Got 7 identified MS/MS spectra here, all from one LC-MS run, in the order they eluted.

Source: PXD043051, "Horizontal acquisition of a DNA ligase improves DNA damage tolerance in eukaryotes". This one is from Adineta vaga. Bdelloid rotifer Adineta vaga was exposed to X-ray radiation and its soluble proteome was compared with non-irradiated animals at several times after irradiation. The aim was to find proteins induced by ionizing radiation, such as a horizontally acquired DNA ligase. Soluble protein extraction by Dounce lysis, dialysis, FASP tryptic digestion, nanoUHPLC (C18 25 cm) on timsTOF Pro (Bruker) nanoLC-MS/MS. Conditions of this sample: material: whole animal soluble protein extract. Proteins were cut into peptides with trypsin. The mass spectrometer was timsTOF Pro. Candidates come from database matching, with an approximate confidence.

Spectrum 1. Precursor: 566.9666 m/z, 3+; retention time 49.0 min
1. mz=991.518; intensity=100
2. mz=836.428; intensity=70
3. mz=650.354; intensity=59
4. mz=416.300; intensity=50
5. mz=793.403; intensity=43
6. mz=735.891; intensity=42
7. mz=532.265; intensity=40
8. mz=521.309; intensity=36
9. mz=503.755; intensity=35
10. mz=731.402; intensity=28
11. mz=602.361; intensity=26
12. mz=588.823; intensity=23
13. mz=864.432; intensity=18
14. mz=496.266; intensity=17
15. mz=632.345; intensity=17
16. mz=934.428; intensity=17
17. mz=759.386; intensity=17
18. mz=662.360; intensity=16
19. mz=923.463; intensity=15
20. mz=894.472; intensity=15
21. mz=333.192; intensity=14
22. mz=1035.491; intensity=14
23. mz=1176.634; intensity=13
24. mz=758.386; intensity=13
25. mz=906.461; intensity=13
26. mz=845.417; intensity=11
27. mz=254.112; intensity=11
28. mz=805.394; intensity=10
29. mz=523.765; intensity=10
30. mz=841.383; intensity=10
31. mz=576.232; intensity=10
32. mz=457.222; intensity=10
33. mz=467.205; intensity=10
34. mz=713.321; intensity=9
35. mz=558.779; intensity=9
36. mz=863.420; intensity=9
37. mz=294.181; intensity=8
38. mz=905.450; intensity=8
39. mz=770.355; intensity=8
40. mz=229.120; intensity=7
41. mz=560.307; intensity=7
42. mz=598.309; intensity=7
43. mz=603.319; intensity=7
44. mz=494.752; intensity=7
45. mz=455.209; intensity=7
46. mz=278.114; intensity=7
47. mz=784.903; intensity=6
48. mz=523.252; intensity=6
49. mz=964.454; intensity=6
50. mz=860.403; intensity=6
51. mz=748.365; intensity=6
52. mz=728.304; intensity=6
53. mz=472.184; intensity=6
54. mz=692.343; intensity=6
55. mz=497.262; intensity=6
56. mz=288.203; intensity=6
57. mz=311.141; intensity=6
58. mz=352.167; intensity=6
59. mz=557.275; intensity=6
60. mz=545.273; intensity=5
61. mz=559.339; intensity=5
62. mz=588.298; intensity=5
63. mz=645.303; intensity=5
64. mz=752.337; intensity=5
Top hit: LDFFGKPYEADLRK [99%]
Mods: none | Precursor error: +0.2 ppm | Bonds covered: 10 of 13 | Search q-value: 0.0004 | Neutral mass: 1697.878 Da
Peak labels: 991.52 -> y_8, 416.30 -> y_3, 793.40 -> y_13++, 735.89 -> y_12++, 731.40 -> y_6, 602.36 -> y_5, 588.82 -> y_10++, 496.27 -> y_8++, 662.36 -> y_11++, 894.47 -> y_7, 333.19 -> internal FGK, 1176.63 -> y_10, 576.23 -> internal PYEAD, 229.12 -> b_2, 560.31 -> y_9++, 784.90 -> y_13-NH3++, 523.25 -> b_4, 352.17 -> internal FFG

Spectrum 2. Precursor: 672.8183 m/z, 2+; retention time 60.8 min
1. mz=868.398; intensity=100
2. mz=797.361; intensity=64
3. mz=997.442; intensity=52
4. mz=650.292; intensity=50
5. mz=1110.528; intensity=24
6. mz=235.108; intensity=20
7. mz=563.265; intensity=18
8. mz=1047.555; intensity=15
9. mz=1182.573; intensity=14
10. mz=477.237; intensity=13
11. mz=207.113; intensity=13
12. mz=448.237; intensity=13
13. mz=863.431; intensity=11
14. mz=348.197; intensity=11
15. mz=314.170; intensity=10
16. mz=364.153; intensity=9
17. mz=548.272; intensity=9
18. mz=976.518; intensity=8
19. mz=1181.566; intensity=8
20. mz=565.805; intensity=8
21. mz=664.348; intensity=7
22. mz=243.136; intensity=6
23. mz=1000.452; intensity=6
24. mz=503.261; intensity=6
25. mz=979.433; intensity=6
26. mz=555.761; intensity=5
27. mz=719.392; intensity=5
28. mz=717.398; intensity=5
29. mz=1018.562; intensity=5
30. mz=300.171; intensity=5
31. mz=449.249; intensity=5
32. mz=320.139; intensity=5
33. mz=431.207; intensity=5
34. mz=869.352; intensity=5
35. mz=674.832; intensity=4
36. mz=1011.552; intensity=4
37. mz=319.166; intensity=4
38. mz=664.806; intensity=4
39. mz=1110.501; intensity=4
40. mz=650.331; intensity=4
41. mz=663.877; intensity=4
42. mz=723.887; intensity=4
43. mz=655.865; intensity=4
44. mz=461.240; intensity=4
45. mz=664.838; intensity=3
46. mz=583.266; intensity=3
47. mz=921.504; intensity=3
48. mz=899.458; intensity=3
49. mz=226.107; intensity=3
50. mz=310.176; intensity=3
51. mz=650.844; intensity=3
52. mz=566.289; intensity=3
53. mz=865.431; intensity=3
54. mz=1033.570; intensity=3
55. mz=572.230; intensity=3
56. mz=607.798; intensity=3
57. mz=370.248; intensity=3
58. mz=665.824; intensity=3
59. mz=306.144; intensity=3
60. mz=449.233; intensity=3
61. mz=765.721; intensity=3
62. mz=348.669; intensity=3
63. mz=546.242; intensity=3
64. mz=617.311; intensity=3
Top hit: YALEAFSDC(+57.02)LR [99%]
Mods: carbamidomethylation on C9 | Precursor error: +3.0 ppm | Bonds covered: 8 of 10 | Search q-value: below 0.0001 | Neutral mass: 1343.622 Da
Peak labels: 868.40 -> y_7, 797.36 -> y_6, 997.44 -> y_8, 650.29 -> y_5, 1110.53 -> y_9, 235.11 -> b_2, 563.27 -> y_4, 477.24 -> b_4, 207.11 -> a_2, 448.24 -> y_3, 348.20 -> b_3, 314.17 -> internal ALE, 548.27 -> b_5, 1181.57 -> y_10, 243.14 -> internal LE, 979.43 -> y_8-H2O, 555.76 -> y_9++, 431.21 -> y_3-NH3, 461.24 -> internal LEAF, 306.14 -> internal AFS, 546.24 -> y_4-NH3

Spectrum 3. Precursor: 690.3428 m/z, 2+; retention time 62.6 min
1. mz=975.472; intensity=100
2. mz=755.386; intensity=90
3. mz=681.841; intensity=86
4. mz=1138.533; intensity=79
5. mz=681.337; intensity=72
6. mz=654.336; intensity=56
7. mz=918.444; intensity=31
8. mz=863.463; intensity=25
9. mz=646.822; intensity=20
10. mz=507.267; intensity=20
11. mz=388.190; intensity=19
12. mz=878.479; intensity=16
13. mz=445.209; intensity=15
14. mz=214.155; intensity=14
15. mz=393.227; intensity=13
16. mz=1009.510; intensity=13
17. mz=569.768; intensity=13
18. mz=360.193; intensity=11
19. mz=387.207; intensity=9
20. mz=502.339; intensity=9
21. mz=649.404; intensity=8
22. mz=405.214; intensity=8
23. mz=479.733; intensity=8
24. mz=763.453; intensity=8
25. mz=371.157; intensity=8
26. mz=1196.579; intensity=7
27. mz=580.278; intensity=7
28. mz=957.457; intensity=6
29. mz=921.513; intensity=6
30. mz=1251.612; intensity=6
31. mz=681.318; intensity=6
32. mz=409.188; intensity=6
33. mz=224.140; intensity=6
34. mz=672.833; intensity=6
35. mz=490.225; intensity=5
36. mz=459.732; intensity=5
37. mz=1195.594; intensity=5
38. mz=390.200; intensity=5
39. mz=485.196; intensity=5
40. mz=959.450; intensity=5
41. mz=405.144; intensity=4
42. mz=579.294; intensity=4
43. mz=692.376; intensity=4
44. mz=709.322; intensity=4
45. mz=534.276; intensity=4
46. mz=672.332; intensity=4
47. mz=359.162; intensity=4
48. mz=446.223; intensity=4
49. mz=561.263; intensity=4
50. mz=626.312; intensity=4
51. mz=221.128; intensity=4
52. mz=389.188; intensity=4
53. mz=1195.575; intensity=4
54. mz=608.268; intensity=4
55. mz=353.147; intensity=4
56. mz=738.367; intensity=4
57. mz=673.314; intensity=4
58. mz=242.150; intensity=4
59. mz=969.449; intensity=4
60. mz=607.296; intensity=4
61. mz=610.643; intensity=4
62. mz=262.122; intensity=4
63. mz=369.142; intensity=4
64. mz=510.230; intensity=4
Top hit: QLYGYTFNFAR [99%]
Mods: none | Precursor error: +2.9 ppm | Bonds covered: 8 of 10 | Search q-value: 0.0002 | Neutral mass: 1378.671 Da
Peak labels: 975.47 -> y_8, 755.39 -> y_6, 681.84 -> precursor-H2O++ isotope, 1138.53 -> y_9, 681.34 -> precursor-H2O++, 654.34 -> y_5, 918.44 -> y_7, 507.27 -> y_4, 388.19 -> b_3-NH3, 445.21 -> b_4-NH3, 214.16 -> a_2, 393.23 -> y_3, 569.77 -> y_9++, 387.21 -> b_3-H2O, 405.21 -> b_3, 479.73 -> y_8-NH3++, 957.46 -> y_8-H2O, 1251.61 -> y_10, 409.19 -> internal FNF, 224.14 -> b_2-H2O, 459.73 -> y_7++, 709.32 -> b_6-NH3, 561.26 -> y_9-NH3++, 626.31 -> y_10++, 608.27 -> b_5-NH3, 738.37 -> y_6-NH3, 242.15 -> b_2, 969.45 -> b_8-H2O, 607.30 -> b_5-H2O

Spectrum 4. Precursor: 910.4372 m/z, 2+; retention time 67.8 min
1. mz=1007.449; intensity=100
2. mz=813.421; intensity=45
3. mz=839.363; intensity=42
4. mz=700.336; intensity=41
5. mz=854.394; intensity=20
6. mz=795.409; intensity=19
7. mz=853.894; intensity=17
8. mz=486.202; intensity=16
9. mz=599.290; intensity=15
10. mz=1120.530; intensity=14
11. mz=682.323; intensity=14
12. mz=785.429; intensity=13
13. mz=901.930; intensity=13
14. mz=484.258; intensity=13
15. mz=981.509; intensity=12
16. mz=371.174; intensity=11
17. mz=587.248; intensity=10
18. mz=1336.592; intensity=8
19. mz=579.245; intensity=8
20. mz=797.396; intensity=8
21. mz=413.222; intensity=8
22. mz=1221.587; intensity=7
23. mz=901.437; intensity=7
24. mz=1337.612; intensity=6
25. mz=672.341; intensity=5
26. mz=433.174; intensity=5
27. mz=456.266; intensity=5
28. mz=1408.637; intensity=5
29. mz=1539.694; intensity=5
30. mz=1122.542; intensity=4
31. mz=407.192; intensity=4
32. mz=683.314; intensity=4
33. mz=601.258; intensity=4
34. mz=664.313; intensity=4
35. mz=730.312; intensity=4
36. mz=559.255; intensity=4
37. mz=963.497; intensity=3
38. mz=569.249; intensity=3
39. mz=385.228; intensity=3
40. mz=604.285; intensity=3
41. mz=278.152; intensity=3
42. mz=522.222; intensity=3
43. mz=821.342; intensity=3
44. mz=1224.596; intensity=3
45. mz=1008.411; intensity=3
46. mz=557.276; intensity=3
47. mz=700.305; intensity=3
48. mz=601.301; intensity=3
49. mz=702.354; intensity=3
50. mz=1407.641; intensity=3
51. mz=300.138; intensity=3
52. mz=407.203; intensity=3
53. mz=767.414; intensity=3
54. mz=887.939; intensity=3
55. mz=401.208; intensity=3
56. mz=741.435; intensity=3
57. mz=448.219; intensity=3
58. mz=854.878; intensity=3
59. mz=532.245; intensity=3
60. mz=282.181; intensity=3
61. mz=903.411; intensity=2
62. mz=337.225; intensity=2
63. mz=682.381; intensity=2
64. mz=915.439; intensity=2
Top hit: LPAMADTLPAPYGDEMK [99%]
Mods: none | Precursor error: +3.6 ppm | Bonds covered: 12 of 16 | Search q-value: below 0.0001 | Neutral mass: 1818.860 Da
Peak labels: 1007.45 -> y_9, 813.42 -> b_8, 839.36 -> y_7, 700.34 -> b_7, 854.39 -> y_16++ isotope, 795.41 -> b_8-H2O, 853.89 -> y_16++, 486.20 -> internal PAMAD, 599.29 -> b_6, 1120.53 -> y_10, 682.32 -> b_7-H2O, 785.43 -> a_8, 901.93 -> precursor-NH3++, 484.26 -> b_5, 981.51 -> b_10, 371.17 -> internal PAMA, 587.25 -> internal PAMADT, 1336.59 -> y_12, 579.25 -> y_5, 413.22 -> b_4, 1221.59 -> y_11, 901.44 -> precursor-H2O++, 672.34 -> a_7, 433.17 -> internal PYGD, 456.27 -> a_5, 1408.64 -> y_13 isotope, 407.19 -> y_3, 601.26 -> internal PAPYGD, 963.50 -> b_10-H2O, 385.23 -> a_4, 278.15 -> y_2, 522.22 -> y_4, 821.34 -> y_7-H2O, 1407.64 -> y_13, 300.14 -> internal PAM, 282.18 -> b_3

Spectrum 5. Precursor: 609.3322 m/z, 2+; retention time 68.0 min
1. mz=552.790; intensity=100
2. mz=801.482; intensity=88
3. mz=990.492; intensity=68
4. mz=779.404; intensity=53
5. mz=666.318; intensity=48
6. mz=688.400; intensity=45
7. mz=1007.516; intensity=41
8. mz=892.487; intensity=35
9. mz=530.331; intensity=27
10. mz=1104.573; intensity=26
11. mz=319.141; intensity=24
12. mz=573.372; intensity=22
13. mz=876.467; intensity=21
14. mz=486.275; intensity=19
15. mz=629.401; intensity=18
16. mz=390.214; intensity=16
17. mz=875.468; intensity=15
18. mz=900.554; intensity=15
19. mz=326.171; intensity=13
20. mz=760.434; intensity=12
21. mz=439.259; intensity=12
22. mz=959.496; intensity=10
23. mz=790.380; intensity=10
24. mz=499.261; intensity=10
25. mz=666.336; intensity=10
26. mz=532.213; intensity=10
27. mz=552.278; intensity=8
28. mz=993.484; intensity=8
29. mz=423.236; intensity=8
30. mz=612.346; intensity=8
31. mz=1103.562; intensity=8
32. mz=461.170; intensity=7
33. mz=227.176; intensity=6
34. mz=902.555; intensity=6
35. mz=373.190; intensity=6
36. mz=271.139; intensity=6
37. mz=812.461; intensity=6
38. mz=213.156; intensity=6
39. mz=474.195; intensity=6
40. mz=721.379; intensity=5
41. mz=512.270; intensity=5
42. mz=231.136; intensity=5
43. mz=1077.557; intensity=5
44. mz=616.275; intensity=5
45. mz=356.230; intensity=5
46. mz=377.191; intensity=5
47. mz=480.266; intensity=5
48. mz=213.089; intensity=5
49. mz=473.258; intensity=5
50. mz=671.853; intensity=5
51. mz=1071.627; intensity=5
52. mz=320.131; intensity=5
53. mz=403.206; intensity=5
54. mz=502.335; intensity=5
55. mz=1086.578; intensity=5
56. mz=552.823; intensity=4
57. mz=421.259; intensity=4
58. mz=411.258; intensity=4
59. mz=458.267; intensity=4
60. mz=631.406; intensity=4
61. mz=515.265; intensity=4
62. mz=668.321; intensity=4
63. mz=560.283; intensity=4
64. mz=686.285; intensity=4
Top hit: IPDLLNETFR [99%]
Mods: none | Precursor error: +3.8 ppm | Bonds covered: 7 of 9 | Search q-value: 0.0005 | Neutral mass: 1216.650 Da
Peak labels: 552.79 -> y_9++, 990.49 -> y_8-NH3, 779.40 -> y_6, 666.32 -> y_5, 1007.52 -> y_8, 892.49 -> y_7, 1104.57 -> y_9, 875.47 -> y_7-NH3, 326.17 -> b_3, 439.26 -> b_4, 552.28 -> y_4, 423.24 -> y_3, 227.18 -> internal LL, 213.09 -> internal PD, 411.26 -> a_4

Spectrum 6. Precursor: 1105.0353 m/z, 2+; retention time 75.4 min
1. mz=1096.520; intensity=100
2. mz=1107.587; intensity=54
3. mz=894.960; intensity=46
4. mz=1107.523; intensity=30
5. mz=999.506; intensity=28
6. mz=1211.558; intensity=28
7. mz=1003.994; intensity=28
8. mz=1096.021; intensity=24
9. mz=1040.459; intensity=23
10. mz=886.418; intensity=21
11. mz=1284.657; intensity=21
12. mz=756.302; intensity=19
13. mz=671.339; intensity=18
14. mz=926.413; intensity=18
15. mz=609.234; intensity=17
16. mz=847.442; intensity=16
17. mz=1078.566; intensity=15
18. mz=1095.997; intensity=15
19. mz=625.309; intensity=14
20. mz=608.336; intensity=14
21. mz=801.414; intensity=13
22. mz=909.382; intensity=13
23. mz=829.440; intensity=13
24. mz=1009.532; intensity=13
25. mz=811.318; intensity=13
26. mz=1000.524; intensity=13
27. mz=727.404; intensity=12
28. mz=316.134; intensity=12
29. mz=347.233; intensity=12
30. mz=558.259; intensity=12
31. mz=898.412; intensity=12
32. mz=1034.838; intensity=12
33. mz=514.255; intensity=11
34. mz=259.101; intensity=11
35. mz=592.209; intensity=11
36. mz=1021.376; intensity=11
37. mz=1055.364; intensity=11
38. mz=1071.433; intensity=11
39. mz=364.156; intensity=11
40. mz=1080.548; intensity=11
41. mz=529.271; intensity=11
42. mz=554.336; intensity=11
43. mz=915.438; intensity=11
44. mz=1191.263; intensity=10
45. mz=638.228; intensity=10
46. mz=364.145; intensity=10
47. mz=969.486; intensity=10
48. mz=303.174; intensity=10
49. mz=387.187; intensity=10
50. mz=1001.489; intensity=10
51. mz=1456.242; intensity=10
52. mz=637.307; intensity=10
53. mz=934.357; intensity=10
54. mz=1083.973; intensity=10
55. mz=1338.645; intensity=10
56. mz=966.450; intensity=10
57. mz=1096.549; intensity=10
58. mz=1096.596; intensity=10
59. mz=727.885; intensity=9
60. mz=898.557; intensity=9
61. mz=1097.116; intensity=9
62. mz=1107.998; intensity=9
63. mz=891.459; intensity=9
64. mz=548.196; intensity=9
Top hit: EAYNMFAVNGILFNHESPR [90%]
Mods: none | Precursor error: +6.3 ppm | Bonds covered: 8 of 18 | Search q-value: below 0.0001 | Neutral mass: 2208.056 Da
Peak labels: 1096.52 -> precursor-NH3++, 999.51 -> y_8, 1096.02 -> precursor-H2O++, 1040.46 -> b_9, 886.42 -> y_7, 756.30 -> b_6, 926.41 -> b_8, 609.23 -> b_5, 625.31 -> y_5, 909.38 -> b_8-NH3, 898.41 -> a_8, 592.21 -> b_5-NH3, 364.15 -> b_3

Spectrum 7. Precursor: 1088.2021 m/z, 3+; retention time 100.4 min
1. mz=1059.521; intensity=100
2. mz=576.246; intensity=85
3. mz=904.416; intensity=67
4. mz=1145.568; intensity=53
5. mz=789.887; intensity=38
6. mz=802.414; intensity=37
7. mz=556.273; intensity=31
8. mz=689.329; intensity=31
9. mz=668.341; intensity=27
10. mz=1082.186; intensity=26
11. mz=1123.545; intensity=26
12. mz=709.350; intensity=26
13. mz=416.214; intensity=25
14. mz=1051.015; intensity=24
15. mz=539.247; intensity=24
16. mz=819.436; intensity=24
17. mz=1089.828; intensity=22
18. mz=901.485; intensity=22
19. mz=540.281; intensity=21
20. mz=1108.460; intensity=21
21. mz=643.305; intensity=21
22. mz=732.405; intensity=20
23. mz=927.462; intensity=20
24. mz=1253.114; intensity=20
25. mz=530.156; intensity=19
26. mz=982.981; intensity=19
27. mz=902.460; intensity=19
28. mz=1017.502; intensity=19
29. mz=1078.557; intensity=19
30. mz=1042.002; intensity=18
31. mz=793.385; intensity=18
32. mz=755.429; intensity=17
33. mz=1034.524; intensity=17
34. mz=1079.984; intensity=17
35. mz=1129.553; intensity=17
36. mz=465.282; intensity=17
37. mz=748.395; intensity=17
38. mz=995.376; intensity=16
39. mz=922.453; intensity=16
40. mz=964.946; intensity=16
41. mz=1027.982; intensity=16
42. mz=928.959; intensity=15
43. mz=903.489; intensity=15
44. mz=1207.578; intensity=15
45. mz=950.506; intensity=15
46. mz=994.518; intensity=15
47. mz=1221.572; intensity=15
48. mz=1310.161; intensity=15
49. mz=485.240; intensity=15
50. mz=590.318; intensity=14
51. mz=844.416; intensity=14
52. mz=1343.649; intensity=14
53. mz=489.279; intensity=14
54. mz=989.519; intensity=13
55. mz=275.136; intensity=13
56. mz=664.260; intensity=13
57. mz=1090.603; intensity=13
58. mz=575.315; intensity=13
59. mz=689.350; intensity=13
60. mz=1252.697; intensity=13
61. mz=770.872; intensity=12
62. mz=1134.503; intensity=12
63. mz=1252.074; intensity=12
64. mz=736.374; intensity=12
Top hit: DLQQASNFLQPNLNTPDIGDMFANIFGGPK [90%]
Mods: none | Precursor error: +2.5 ppm | Bonds covered: 9 of 29 | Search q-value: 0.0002 | Neutral mass: 3261.584 Da
Peak labels: 1059.52 -> y_20++, 904.42 -> b_8, 1145.57 -> b_10, 789.89 -> y_15++, 556.27 -> b_5, 1123.55 -> y_21++, 1051.02 -> y_20-NH3++, 539.25 -> b_5-NH3, 540.28 -> internal PNLNT, 643.31 -> b_6, 732.41 -> y_7, 1017.50 -> b_9, 950.51 -> y_9, 485.24 -> b_4
Likely co-fragmented peptide: NYDGDVQSDIVAQGYGSLGLMSSVLIC(+57.02)PDGK/3 at m/z 1086.85, with 416.21 -> y_4, 576.25 -> y_5, 664.26 -> b_6, 689.33 -> y_6, 802.41 -> y_7, 901.49 -> y_8